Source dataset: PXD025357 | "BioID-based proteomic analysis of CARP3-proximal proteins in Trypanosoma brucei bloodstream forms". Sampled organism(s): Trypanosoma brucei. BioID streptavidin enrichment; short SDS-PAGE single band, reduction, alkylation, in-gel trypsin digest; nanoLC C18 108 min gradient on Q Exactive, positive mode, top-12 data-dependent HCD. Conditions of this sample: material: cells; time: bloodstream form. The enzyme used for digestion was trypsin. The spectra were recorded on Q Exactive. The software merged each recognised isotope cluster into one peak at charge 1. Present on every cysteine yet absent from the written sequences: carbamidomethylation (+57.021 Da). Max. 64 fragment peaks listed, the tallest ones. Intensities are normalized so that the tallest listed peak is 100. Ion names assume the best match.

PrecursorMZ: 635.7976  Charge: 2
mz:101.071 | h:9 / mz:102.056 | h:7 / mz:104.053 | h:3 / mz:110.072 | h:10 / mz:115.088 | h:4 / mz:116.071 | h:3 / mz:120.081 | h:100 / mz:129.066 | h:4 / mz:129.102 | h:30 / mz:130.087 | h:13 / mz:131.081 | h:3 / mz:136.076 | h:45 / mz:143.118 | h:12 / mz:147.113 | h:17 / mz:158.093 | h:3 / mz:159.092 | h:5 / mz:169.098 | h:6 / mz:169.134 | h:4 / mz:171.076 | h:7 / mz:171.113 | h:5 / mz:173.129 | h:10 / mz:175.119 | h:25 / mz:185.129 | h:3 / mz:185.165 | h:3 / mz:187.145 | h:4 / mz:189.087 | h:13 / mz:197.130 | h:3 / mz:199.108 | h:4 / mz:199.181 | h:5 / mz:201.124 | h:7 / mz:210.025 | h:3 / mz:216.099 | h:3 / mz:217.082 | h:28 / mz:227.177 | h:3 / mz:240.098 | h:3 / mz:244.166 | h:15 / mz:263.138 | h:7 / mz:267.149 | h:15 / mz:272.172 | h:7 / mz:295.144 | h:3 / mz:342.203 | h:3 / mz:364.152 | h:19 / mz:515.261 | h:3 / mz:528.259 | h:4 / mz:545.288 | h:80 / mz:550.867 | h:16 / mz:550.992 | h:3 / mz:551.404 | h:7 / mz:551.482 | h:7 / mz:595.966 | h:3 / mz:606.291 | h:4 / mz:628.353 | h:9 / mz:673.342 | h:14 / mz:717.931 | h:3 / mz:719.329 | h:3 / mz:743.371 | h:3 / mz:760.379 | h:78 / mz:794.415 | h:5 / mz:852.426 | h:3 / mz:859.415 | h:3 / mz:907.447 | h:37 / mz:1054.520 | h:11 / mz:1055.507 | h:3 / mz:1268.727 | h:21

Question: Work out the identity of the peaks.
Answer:
- y1, 175.119
- y5, 545.288
- y6, 673.342
- y7, 760.379
- y8, 907.447
- y9, 1054.520
- b2, 217.082
- b3, 364.152
- y1-NH3, 158.093
- y5-NH3, 528.259
- a2, 189.087
- int PA, 169.098
- int SQ, 216.099
- int FF-CO, 267.149
- int FF, 295.144
- immonium Q, 101.071
- immonium M, 104.053
- immonium F, 120.081

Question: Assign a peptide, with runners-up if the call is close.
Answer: TDFFSQPAMAR (almost certain, 99%)